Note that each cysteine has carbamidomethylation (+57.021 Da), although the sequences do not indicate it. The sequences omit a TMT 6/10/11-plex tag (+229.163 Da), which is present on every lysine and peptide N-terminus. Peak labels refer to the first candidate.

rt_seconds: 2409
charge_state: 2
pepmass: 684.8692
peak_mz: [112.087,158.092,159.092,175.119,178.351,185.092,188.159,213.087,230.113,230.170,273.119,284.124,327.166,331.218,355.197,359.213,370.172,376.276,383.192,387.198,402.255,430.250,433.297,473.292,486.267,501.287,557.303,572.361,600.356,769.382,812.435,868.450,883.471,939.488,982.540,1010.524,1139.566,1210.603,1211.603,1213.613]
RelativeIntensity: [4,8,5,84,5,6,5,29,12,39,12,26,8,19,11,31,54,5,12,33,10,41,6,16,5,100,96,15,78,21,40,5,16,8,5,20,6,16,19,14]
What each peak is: 112.087 -> imm. R-NH3 | 158.092 -> y1-NH3 | 175.119 -> y1 | 185.092 -> int(PD-CO) | 213.087 -> int(PD) | 230.170 -> whole tag | 273.119 -> y2-NH3 | 284.124 -> int(PDA) | 331.218 -> a1 | 359.213 -> b1 | 370.172 -> y3-NH3 | 383.192 -> int(AVPD) | 387.198 -> y3 | 402.255 -> a2 | 430.250 -> b2 | 473.292 -> a3 | 486.267 -> y4 | 501.287 -> b3 | 557.303 -> y5 | 572.361 -> a4 | 600.356 -> b4 | 769.382 -> y7 | 812.435 -> b6 | 868.450 -> y8 | 883.471 -> b7 | 939.488 -> y9 | 982.540 -> b8 | 1010.524 -> y10
Best hit: EAAVPDAVPDR
Estimated confidence: 99%
PTMs: only the fixed ones; Elemental formula: C56[13C]4H98N15[15N]O20; Cleavages seen: 8 of 10

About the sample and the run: The study's record names Homo sapiens and Mus musculus. Sample conditions: material: patient-derived xenograft tumor; clinical group: ER-positive breast cancer; fraction: 05. Peptides were produced with trypsin as the protease. The mass spectrometer used was LTQ Orbitrap, with HCD as the fragmentation method.